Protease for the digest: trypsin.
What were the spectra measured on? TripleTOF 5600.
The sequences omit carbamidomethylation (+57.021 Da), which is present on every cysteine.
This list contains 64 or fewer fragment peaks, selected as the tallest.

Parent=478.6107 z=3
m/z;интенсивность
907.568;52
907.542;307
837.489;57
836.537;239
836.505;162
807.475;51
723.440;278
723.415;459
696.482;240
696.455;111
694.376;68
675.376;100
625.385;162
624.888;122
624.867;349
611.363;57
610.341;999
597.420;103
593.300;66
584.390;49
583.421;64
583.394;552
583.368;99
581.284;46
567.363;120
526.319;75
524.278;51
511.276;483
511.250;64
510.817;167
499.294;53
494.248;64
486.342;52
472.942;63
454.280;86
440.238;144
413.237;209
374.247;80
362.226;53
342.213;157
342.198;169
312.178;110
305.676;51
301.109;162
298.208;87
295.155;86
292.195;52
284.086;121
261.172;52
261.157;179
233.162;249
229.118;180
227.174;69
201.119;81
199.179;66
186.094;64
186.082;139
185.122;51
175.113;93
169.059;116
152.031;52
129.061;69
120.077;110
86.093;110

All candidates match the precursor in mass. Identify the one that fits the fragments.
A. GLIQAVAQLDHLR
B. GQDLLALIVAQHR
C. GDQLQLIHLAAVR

B

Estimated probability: 99%
Fragment annotation:
312.178,y2
440.238,y3
511.276,y4
610.341,y5
305.676,y5²⁺
723.415,y6
836.505,y7
907.542,y8
454.280,y8²⁺
510.817,y9²⁺
567.363,y10²⁺
624.867,y11²⁺
301.109,b3
295.155,y2-NH3
494.248,y4-NH3
169.059,b2-NH3
284.086,b3-NH3
581.284,b6-NH3
694.376,b7-NH3
807.475,b8-NH3
472.942,precursor-NH3³⁺
199.179,internal-LL-CO
227.174,internal-LL
229.118,internal-DL
413.237,internal-DLLA